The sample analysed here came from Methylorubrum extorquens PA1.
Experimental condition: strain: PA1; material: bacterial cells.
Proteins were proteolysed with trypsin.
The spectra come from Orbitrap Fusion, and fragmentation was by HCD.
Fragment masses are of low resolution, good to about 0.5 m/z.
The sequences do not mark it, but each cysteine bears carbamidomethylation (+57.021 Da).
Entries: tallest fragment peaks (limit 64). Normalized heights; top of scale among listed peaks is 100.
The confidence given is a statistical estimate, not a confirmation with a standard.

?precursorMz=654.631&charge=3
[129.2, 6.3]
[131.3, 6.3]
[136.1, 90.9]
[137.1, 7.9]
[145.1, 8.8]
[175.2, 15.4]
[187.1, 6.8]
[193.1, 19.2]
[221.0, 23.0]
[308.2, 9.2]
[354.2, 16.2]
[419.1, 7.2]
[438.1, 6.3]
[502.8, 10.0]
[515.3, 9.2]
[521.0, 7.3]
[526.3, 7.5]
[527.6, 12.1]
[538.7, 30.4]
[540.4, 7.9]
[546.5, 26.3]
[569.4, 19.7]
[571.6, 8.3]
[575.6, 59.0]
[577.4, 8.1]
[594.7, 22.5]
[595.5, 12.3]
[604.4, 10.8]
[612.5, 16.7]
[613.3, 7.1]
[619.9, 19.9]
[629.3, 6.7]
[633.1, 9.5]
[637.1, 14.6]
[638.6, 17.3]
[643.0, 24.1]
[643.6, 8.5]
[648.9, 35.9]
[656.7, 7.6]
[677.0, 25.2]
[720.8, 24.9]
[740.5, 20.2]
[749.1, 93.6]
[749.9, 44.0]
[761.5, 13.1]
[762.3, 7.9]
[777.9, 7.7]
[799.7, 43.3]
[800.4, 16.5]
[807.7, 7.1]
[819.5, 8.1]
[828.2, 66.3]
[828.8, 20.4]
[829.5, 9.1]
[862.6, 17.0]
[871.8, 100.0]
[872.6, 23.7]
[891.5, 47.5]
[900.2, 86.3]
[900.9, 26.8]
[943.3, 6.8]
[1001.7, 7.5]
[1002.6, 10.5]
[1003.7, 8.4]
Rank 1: YGSGTGSNFSMLRGENER
How sure: 99%
PTMs: none
Monoisotopic mass: 1960.8697 Da
Explained intensity: 51%
Bonds covered: 12 of 17
Interpreted peaks: 136.1 immonium Y | 175.2 y1+ | 193.1 a2+ | 221.0 b2+ | 308.2 b3+ | 502.8 y8++ | 546.5 y9++ | 604.4 y5+ | 619.9 y10++ | 648.9 prec-H2O+++ | 677.0 y11++ | 720.8 y12++ | 749.1 y13++ | 799.7 y14++ | 828.2 y15++ | 871.8 y16++ | 900.2 y17++